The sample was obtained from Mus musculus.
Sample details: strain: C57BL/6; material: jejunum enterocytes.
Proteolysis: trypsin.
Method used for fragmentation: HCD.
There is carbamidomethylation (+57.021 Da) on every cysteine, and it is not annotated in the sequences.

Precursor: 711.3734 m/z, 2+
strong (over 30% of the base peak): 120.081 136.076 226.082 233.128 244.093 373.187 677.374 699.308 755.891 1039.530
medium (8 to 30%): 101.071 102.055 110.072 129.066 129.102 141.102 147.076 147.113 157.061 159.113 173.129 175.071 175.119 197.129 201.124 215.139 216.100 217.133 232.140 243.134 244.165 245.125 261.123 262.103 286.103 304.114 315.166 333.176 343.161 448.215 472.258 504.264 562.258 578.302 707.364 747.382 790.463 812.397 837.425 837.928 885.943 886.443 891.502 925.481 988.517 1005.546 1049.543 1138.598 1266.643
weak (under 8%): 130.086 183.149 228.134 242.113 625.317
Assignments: 101.07 -> imm. Q, 102.06 -> imm. E, 120.08 -> imm. F, 147.08 -> a2, 157.06 -> b2-H2O, 175.07 -> b2, 175.12 -> y1, 286.10 -> b3-H2O, 304.11 -> b3, 578.30 -> y4, 677.37 -> y5, 790.46 -> y6, 891.50 -> y7, 988.52 -> y8-NH3, 1005.55 -> y8
Likeliest peptide: SSELNTIVQQFR, probability 0.99
Molecular formula: C61H100N18O21
Matched intensity: 23%
From protein: Alpha-1,3-mannosyl-glycoprotein 4-beta-N-acetylglucosaminyltransferase A (Mgat4a, Q812G0)
Location: 59-70
Observed mass: 1420.732 Da
Apparently also in the isolation window: SSSVPYPFQVNLLHNSEGR, charge 3, m/z 711.02; its peaks: 232.14 -> y2, 262.10 -> b3, 448.22 -> y4, 562.26 -> y5, 812.40 -> y7, 925.48 -> y8, 1039.53 -> y9, 1138.60 -> y10